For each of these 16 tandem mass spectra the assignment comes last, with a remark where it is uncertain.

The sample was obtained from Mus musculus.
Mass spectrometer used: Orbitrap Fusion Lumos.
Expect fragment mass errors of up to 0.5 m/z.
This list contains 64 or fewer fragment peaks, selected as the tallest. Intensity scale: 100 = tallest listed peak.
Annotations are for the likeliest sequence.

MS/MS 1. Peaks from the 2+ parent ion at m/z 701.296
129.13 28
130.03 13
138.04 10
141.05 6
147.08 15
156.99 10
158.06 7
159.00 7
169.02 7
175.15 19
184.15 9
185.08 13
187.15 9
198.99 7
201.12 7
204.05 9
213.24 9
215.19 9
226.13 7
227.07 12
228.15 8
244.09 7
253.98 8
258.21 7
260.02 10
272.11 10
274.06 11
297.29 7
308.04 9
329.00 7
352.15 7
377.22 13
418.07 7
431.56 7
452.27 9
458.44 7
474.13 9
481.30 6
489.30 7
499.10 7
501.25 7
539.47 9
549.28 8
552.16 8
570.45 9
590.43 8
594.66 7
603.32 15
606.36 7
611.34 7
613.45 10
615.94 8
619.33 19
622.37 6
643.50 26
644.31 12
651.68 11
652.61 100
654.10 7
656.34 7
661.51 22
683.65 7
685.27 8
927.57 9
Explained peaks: a1+ (129.13); y1-H2O+ (156.99); y1+ (175.15); b3-H3PO4+ (297.29); y3+ (377.22); y4-NH3+ (489.30); b6-H3PO4+ (570.45); y5+ (619.33); prec-H3PO4++ (652.61); b7-H3PO4+ (685.27); b9-H3PO4+ (927.57)
Rank 1: RAS[Phospho]SADDIEAMR (prob. 0.85); else RASS[Phospho]ADDIEAMR (prob. 0.10)
The doubt is over which residue is modified.
Mods: phosphorylation on S3; Calculated monoisotopic mass: 1400.5755 Da; Explained intensity: 32%; Protein match: Voltage-gated inwardly rectifying potassium channel KCNH2 (Kcnh2, O35219); Taxon: Mus musculus

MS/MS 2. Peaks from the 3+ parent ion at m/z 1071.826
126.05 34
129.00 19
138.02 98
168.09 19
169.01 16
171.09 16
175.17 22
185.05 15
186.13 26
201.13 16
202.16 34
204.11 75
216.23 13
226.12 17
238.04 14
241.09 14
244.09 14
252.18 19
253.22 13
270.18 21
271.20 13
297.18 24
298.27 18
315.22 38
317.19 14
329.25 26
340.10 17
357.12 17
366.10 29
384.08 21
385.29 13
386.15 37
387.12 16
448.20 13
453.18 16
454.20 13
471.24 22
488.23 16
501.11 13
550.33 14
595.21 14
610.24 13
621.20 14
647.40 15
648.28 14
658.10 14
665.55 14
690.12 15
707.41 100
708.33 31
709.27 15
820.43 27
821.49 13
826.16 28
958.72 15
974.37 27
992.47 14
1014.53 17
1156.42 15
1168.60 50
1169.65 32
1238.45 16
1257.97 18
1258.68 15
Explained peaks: -
Rank 1: no confident match

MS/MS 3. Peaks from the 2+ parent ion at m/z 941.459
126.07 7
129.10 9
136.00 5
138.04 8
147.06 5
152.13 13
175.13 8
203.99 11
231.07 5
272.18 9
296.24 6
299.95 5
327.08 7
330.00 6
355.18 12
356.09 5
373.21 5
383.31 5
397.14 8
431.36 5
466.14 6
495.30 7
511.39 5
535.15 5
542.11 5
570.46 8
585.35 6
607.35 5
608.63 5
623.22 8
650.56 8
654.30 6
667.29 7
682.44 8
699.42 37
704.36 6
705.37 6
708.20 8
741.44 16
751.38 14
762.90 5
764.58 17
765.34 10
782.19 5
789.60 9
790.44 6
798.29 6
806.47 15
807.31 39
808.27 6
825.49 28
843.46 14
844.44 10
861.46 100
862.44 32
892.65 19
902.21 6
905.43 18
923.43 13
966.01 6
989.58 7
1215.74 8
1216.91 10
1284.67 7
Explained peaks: y1+ (175.13); y8++ (431.36); y9++ (495.30); y5+ (570.46); y6-NH3+ (650.56); b6+ (667.29); y7+ (764.58); y15-H3PO4++ (806.47); y14++ (807.31); y8+ (861.46); y8+ isotope (862.44); prec-H3PO4++ (892.65); b9-H3PO4+ (923.43); y9+ (989.58); y11+ or b11+ (1215.74)
Rank 1: ATPTES[Phospho]PEKPPPPAVQR (prob. 0.70); else AT[Phospho]PTESPEKPPPPAVQR (prob. 0.20); else ATPT[Phospho]ESPEKPPPPAVQR (prob. 0.10)
The doubt is over which residue is modified.
Protein match: Uncharacterized protein C1orf198 homolog (Q8C3W1); Taxon: Mus musculus

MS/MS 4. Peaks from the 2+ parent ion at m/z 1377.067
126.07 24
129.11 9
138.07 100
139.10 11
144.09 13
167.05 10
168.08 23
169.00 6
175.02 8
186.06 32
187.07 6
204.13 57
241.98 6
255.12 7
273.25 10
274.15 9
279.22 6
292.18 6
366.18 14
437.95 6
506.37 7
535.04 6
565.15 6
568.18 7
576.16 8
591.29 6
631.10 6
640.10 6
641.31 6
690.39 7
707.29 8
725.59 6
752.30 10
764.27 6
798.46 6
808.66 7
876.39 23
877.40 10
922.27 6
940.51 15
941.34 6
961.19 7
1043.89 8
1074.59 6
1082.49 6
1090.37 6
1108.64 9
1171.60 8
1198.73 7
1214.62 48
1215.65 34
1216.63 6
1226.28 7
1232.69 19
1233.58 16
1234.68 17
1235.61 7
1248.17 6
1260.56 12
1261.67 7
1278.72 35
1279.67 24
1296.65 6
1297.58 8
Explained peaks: -
Rank 1: none found

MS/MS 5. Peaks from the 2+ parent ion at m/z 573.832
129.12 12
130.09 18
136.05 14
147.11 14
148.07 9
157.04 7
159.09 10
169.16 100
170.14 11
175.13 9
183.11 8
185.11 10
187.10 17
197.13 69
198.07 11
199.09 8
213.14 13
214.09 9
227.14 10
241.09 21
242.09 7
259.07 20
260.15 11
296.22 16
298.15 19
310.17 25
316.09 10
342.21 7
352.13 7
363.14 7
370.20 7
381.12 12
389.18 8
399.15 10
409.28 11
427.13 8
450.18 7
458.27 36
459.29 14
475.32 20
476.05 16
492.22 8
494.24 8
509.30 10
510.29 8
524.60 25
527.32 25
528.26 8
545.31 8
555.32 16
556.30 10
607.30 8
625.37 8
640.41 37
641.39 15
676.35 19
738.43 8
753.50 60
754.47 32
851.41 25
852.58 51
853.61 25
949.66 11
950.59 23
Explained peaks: y1-H2O+ (129.12); y1-NH3+ (130.09); y1+ (147.11); a2+ (169.16); b2+ (197.13); y2+ (260.15); b3+ (296.22); b4+ (409.28); y4+ (458.27); y4+ isotope (459.29); y5-H3PO4+ (527.32); y5-H3PO4+ isotope (528.26); y5-H2O+ (607.30); y5+ (625.37); y6-H3PO4+ (640.41); y6-H3PO4+ isotope (641.39); y6+ (738.43); y7-H3PO4+ (753.50); y7-H3PO4+ isotope (754.47); y7+ (851.41); y8-H3PO4+ (852.58); y8-H3PO4+ isotope (853.61); y9-H3PO4+ (949.66); y8+ (950.59)
Rank 1: VPVLIS[Phospho]PTLK (prob. 0.99)
Mods: phosphorylation on S6; Calculated monoisotopic mass: 1145.6461 Da; Explained intensity: 58%; Protein match: Tyrosine-protein kinase ABL2 (Abl2, Q4JIM5); Taxon: Mus musculus

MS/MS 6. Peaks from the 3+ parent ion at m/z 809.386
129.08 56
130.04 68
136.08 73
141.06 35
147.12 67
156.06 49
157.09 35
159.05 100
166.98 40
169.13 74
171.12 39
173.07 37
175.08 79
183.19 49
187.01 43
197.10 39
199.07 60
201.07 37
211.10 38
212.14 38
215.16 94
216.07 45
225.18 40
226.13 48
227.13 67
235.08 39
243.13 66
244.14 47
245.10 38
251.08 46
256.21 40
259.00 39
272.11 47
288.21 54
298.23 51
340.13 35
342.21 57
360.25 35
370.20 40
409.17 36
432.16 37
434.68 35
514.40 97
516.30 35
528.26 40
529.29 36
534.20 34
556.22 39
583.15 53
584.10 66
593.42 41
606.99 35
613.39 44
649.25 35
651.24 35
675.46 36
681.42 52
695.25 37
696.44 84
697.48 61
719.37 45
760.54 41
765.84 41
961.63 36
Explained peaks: immonium Y (136.08); immonium W (159.05); y1+ (175.08); a2+ (215.16); b2+ (243.13); y2+ (288.21); y4+ (514.40); y5+ (681.42); y6-H3PO4+ (696.44)
Rank 1: IEAFLSHYPVDSSWIS[Phospho]PELR (prob. 0.98)
Mods: phosphorylation on S16; Calculated monoisotopic mass: 2425.1355 Da; Explained intensity: 22%; Protein match: ATP-dependent RNA helicase DHX30 (Dhx30, Q99PU8); Taxon: Mus musculus

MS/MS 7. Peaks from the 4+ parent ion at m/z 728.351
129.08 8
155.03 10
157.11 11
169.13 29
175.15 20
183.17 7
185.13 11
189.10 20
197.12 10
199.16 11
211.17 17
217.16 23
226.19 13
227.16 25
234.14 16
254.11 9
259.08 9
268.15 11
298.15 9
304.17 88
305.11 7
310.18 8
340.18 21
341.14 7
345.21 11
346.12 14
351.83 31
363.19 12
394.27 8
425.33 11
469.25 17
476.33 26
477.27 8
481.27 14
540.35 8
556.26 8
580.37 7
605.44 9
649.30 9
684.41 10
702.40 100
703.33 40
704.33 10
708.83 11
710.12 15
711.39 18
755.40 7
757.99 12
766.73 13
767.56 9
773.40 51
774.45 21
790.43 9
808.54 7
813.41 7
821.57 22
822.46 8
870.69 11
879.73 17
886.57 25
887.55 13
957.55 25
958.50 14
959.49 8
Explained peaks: y1-H2O+ (129.08); a2+ (189.10); b2+ or y2-NH3+ (217.16); y2+ (234.14); y3-H2O+ (345.21); b3+ (346.12); y6++ (351.83); y3+ (363.19); y4+ (476.33); y4+ isotope (477.27); y5+ (605.44); y6-H2O+ (684.41); y6+ (702.40); y6+ isotope (703.33); y7-H2O+ (755.40); b13-H2O++ (757.99); y7+ (773.40); y7+ isotope (774.45); y17++ or b16++ (879.73); y8+ (886.57); y8+ isotope (887.55); y9+ (957.55); y9+ isotope (958.50)
Rank 1: SEEETS[Phospho]PLVTHQNPAGPVAIAPELESK (prob. 0.80); else SEEET[Phospho]SPLVTHQNPAGPVAIAPELESK (prob. 0.15)
The doubt is over which residue is modified.
Protein match: Neutral amino acid transporter A (Slc1a4, O35874); Taxon: Mus musculus

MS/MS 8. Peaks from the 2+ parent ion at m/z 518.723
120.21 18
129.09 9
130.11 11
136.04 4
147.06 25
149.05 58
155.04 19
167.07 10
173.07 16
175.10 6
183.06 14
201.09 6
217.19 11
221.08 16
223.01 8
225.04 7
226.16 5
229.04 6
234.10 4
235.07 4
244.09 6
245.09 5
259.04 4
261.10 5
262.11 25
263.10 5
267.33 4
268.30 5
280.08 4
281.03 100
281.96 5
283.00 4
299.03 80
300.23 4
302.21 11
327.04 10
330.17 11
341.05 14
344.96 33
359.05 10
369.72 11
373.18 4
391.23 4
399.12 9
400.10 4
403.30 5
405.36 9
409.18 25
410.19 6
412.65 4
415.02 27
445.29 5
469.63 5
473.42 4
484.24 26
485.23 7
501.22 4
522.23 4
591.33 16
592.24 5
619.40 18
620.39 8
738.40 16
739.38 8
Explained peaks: immonium F (120.21); y1-H2O+ (129.09); y1-NH3+ (130.11); y1+ (147.06); a2+ (173.07); b2-H2O+ (183.06); b2+ (201.09); y2-H2O+ (244.09); y2+ (262.11); b3-H2O+ (330.17); y5++ (344.96); y6-H3PO4++ (369.72); y3-H2O+ (391.23); y7-H3PO4++ (405.36); y3+ (409.18); y3+ isotope (410.19); y4+ (522.23); y5-H3PO4+ (591.33); y5-H3PO4+ isotope (592.24); y6-H3PO4+ (738.40); y6-H3PO4+ isotope (739.38)
Rank 1: EAFS[Phospho]LFDK (prob. 0.99)
Mods: phosphorylation on S4; Calculated monoisotopic mass: 1035.4314 Da; Explained intensity: 33%

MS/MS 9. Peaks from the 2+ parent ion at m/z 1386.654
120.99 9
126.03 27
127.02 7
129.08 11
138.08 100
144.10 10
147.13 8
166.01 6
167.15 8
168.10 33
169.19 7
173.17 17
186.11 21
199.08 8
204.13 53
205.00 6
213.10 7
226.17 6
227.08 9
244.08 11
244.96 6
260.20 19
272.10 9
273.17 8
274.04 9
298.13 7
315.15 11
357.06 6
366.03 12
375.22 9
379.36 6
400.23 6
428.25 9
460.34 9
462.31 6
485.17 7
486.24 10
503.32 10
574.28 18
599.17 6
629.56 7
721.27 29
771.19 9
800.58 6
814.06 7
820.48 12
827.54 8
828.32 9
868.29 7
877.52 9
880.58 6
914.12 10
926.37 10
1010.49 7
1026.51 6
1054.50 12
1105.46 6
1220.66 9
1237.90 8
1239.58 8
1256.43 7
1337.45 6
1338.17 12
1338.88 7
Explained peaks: y1-H2O+ (129.08); y1+ (147.13); a2+ (173.17); y2+ (260.20); b3+ (298.13); y3-H2O+ (357.06); y3+ (375.22); y4-H2O+ (485.17); y4-NH3+ (486.24); y4+ (503.32); y5+ (574.28); y6+ (721.27); y7+ (820.48); b14++ (827.54); b8+ (926.37); y18-H3PO4++ (1010.49); a9+ (1026.51); b9+ (1054.50); y11+ (1220.66); y21++ or y22-H3PO4++ (1237.90); b11-NH3+ (1239.58); b11+ (1256.43)
Rank 1: SLPELDRDKSDS[Phospho]ETEGLVFAQDLK (prob. 0.70); else SLPELDRDKS[Phospho]DSETEGLVFAQDLK (prob. 0.15); else SLPELDRDKSDSET[Phospho]EGLVFAQDLK (prob. 0.10)
The doubt is over which residue is modified.
Protein match: Band 4.1-like protein 1 (Epb41l1, Q9Z2H5); Taxon: Mus musculus

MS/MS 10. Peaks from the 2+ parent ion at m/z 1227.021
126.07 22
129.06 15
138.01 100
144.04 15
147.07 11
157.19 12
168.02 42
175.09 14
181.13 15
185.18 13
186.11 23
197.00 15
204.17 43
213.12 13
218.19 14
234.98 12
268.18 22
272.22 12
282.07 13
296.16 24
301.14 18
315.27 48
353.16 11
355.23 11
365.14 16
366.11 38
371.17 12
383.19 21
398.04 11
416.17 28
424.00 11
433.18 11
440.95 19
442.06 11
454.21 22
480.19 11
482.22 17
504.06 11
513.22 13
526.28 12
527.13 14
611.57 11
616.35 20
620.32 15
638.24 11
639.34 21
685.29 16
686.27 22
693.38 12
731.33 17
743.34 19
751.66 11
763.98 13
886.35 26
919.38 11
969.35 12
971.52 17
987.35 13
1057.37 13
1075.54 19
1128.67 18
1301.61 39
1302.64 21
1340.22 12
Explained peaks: y1-H2O+ (129.06); y1+ (147.07); a2+ (157.19); b2+ (185.18); y2+ (218.19); b3-H3PO4+ (268.18); y3+ (315.27); b4-H3PO4+ (365.14); b3+ (366.11); y4+ (416.17); b5-H3PO4+ (480.19); y6+ (616.35); b7-H3PO4+ (638.24); y7+ (731.33); y10+ (1075.54); y12+ (1301.61); y12+ isotope (1302.64)
Rank 1: ALT[Phospho]PDSASSGANPESQEDAETPAK (prob. 0.65); else ALTPDSASS[Phospho]GANPESQEDAETPAK (prob. 0.25); else ALTPDSAS[Phospho]SGANPESQEDAETPAK (prob. 0.05)
The doubt is over which residue is modified.
Protein match: Pleckstrin homology domain-containing family O member 2 (Plekho2, Q8K124); Taxon: Mus musculus

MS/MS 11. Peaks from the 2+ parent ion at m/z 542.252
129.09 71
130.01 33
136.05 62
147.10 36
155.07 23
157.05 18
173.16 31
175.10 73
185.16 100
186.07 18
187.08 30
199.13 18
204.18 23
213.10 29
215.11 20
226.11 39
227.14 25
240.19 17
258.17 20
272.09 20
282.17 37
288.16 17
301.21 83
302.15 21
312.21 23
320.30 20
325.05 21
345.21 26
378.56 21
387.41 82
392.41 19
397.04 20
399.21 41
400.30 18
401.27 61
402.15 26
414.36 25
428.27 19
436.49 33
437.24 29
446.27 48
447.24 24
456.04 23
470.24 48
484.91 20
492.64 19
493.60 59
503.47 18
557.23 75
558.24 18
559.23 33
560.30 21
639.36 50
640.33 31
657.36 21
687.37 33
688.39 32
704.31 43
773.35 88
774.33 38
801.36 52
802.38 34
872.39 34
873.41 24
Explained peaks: y1-H2O+ (157.05); y1+ (175.10); a2+ (185.16); b2+ (213.10); b3-H3PO4+ (282.17); y2+ (312.21); y3+ (399.21); y4+ (470.24); prec-H3PO4++ (493.60); y5+ (557.23); y5+ isotope (558.24); y6+ (704.31); y7-H3PO4+ (773.35); y7-H3PO4+ isotope (774.33); y8-H3PO4+ (872.39); y8-H3PO4+ isotope (873.41)
Rank 1: LVS[Phospho]FSASHR (prob. 0.99)
Mods: phosphorylation on S3; Calculated monoisotopic mass: 1082.4910 Da; Explained intensity: 33%; Protein match: 6-pyruvoyl tetrahydrobiopterin synthase (Pts, Q9R1Z7); Taxon: Mus musculus

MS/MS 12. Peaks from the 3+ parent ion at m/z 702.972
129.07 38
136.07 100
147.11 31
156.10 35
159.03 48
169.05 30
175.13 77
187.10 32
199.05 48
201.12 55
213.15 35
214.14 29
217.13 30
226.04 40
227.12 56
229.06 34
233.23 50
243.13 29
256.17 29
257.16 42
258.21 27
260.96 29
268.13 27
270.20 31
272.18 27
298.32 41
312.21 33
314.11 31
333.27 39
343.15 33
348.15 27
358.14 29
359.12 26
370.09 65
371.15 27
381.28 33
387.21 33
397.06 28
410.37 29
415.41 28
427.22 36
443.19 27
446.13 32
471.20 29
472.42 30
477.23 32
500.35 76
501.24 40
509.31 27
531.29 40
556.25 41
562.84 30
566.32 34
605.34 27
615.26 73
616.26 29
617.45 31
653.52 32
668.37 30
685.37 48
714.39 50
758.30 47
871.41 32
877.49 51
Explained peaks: -
Rank 1: no peptide assigned

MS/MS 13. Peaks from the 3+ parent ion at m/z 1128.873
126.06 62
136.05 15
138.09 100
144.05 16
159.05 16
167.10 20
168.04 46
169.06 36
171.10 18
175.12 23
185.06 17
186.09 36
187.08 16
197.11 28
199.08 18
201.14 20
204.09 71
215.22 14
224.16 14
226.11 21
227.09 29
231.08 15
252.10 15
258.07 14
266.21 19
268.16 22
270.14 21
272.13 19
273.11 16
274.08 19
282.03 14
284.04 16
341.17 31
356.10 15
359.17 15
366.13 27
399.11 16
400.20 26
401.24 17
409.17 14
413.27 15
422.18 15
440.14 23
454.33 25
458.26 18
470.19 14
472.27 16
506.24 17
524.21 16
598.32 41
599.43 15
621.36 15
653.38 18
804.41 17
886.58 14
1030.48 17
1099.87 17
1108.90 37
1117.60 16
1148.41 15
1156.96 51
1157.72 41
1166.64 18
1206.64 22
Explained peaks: -
Rank 1: not identified

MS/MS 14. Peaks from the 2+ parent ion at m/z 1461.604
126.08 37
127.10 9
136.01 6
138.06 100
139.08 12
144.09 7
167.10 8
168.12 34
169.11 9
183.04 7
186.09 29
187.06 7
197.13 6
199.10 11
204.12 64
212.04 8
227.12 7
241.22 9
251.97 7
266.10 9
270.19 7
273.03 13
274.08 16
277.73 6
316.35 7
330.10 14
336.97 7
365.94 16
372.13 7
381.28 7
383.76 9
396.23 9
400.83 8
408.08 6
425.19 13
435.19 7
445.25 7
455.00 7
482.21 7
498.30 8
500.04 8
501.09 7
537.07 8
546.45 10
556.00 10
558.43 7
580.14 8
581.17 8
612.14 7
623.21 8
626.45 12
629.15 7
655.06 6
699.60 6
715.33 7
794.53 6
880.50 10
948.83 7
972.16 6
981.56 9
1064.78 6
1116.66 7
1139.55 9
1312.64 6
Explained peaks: -
Rank 1: unidentified

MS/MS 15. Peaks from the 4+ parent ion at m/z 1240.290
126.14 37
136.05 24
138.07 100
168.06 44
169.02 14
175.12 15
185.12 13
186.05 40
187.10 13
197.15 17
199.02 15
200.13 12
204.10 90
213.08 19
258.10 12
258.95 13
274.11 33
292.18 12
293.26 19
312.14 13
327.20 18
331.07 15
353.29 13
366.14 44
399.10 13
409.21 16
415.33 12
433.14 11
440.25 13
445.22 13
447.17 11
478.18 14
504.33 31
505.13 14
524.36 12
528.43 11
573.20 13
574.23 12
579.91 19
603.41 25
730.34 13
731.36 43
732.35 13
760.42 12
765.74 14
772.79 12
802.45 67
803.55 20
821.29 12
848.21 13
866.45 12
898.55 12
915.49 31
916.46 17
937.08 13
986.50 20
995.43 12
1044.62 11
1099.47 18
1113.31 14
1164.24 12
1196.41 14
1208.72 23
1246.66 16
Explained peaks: -
Rank 1: unassigned

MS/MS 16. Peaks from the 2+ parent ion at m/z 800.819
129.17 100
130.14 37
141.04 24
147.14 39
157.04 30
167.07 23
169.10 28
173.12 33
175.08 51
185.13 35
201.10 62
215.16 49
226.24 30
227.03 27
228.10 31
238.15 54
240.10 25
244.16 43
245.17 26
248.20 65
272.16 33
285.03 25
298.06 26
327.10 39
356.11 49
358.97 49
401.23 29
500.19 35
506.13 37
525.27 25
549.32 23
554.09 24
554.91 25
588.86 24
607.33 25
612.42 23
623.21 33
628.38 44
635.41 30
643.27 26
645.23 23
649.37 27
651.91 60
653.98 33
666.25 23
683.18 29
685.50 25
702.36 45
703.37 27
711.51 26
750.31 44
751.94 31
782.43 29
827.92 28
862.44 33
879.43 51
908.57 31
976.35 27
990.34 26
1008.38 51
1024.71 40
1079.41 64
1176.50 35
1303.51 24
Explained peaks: y1-H2O+ (129.17); y1+ (147.14); a2+ (173.12); b2+ (201.10); b3-H2O+ (240.10); y2+ (248.20); b4-H3PO4+ (327.10); y4+ (506.13); y10++ (588.86); y11-H3PO4++ (623.21); y5+ (635.41); y12-H3PO4++ (651.91); y13-H3PO4++ (702.36); y6+ (750.31); prec-H3PO4++ (751.94); y7+ (879.43); y8-H2O+ (990.34); y8+ (1008.38); y9+ (1079.41); y10+ (1176.50)
Rank 1: VTGS[Phospho]PAEEDEEETK (prob. 0.85); else VT[Phospho]GSPAEEDEEETK (prob. 0.10)
The doubt is over which residue is modified.
Mods: phosphorylation on S4; Calculated monoisotopic mass: 1599.6189 Da; Explained intensity: 39%; Protein match: Coilin (Coil, Q5SU73); Taxon: Mus musculus